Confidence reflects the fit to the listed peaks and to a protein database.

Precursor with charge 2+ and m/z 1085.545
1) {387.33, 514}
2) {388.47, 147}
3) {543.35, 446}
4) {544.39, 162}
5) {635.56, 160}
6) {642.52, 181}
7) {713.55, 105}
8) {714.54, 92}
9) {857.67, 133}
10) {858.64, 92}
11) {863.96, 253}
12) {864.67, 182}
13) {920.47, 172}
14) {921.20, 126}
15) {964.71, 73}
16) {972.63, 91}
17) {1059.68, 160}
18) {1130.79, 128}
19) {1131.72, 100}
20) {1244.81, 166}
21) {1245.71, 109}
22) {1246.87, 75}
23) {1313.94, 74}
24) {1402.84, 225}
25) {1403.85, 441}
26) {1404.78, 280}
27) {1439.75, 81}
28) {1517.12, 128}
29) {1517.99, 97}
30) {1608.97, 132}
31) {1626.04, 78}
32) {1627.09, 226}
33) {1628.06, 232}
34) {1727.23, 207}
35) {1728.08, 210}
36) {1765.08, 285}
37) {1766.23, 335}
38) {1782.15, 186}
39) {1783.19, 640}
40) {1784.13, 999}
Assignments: {"387.33": "y3", "543.35": "y5", "642.52": "y6", "713.55": "y7", "857.67": "y9", "972.63": "y10", "1059.68": "y11", "1130.79": "y12", "1244.81": "y13", "1404.78": "y14", "864.67": "y17^2", "921.20": "y18^2", "964.71": "y19^2", "1313.94": "b12", "1784.13": "b18", "635.56": "b6-H2O", "388.47": "y3 isotope", "544.39": "y5 isotope", "858.64": "y9 isotope", "1131.72": "y12 isotope", "1245.71": "y13 isotope"}
Candidates:
#1 EISLPILC(cam)NASN(deam)GSAVGVPDR, probability 90%
Modifications: carbamidomethylation on C8 and deamidation on N12; Matched intensity: 52%; Bond coverage: 13 of 20; Species: Homo sapiens; Precursor neutral mass: 2169.075 Da; Residues the ladder does not order: E1-I2, P5-L7, G13-S14, G17-V18, P19-R21

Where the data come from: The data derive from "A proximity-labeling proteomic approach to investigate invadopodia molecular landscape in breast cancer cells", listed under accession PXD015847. Taxon: Homo sapiens. Sample conditions: strain: MDA-MB-231; material: cells; extract: avidin pulldown of biotinylated proteins. The protease used was trypsin. Run on LTQ Orbitrap Velos. Expect fragment mass errors of up to 0.5 m/z.